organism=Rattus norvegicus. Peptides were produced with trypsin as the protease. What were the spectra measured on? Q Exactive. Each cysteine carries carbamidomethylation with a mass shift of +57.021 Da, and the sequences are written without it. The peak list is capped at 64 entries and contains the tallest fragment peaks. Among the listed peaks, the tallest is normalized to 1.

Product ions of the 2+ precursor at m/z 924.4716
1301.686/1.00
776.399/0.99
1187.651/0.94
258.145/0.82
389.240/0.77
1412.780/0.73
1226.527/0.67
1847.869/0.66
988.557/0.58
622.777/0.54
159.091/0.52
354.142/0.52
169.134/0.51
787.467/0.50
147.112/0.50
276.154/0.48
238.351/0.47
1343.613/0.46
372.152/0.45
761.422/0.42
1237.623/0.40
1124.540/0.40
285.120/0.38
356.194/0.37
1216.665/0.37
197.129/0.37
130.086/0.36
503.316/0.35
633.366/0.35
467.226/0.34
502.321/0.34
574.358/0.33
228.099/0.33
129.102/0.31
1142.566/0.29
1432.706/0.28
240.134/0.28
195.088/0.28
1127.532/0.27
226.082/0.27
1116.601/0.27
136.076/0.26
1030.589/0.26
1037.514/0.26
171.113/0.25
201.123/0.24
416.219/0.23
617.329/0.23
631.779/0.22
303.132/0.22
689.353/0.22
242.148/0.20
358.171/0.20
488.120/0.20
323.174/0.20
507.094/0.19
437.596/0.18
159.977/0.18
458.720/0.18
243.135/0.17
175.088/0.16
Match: LGSSAMNAQNIQMLLEK
How sure: 99%
Mods: none; Chemical formula: C77H134N22O26S2; Intensity explained: 37%; Cleavages seen: 13 of 16; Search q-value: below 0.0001; Residues whose order the peaks leave open: L1-G2, S4-A5, N10-I11
Annotation: y11 (1301.686), y10 (1187.651), b3 (258.145), y3 (389.240), y8 (988.557), y1 (147.112), y2 (276.154), y6 (761.422), internal-QNI (356.194), y1-NH3 (130.086), y5 (633.366), y4 (502.321), y1-H2O (129.102), y12 (1432.706), b3-H2O (240.134), y9 (1116.601), b2 (171.113), b5 (416.219), internal-GSSA (303.132)
Likely interfering peptide: ENQLQLSCFINQEVK, 2+, precursor 925.46. Ions: b3 (372.152), y5 (617.329), y8 (1037.514), y9 (1124.540), y10 (1237.623)